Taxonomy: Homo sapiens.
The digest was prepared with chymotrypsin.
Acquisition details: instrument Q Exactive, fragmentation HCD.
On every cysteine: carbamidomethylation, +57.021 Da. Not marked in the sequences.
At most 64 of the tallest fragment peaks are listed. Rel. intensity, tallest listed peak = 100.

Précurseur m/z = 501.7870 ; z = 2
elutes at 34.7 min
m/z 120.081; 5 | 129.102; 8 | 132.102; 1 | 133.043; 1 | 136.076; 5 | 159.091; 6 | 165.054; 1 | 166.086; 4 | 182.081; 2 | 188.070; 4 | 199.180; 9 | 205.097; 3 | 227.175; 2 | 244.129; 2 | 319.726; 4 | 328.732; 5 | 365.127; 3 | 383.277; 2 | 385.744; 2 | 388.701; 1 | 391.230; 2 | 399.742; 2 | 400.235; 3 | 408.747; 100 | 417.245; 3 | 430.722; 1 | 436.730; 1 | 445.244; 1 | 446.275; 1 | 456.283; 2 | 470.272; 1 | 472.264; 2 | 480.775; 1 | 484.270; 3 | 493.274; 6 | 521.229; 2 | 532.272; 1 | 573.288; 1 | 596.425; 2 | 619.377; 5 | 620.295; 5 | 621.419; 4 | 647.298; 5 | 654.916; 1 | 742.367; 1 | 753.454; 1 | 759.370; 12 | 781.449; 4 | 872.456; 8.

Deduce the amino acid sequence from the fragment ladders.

The precursor appears at m/z 501.7870 with charge 2+; its neutral mass is 1001.559 Da.

Take water plus a proton (19.018) as the start and read the y series from the C-terminus:
y1 205.097: +186.079 = W
y2 365.127: +160.030 = C(+57.02)
y3 521.229: +156.102 = R
y4 620.295: +99.066 = V
From the last y ion to the whole peptide (MH+): 382.27 = a gap (residues unknown)

b series, read from the N-terminus, starting from a proton (1.007):
b2 227.175: +226.168 = maybe L/I + L/I
b3 383.277: +156.102 = R

That gives (226.168 Da)RVRCW; these steps do not settle the rest.

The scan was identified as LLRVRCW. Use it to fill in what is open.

226.168: LL, 226.168 by calculation
Calculated mass 1001.559 Da; observed 1001.559 Da.

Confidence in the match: 99%
Labelled peaks:
133.04	imm C(cam)
159.09	imm W
199.18	a2
205.10	y1
227.18	b2
319.73	b5(2+)
365.13	y2
383.28	b3
388.70	y5(2+)
391.23	b6-NH3(2+)
399.74	b6(2+)
436.73	y6-NH3(2+)
445.24	y6(2+)
493.27	precursor-NH3(2+)
521.23	y3
620.30	y4
621.42	b5-NH3
759.37	y5-NH3
781.45	b6-NH3
872.46	y6-NH3